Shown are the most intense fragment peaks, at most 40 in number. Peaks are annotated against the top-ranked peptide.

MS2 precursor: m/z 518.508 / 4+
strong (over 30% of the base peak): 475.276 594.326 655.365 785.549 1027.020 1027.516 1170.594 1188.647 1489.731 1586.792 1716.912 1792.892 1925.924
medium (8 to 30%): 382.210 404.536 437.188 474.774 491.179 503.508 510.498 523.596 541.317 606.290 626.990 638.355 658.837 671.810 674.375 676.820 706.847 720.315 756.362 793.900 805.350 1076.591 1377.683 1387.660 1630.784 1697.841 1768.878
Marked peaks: nothing assigned
Call: no reliable match
Observed mass: 2070.003 Da

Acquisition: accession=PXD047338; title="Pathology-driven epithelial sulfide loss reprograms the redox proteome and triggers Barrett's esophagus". The sample analysed here came from Homo sapiens. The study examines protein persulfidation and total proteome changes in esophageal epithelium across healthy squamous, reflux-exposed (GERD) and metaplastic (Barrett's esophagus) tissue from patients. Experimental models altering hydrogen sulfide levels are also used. Sample conditions: material: esophageal biopsy. Digestion: trypsin. MS instrument: timsTOF Pro 2.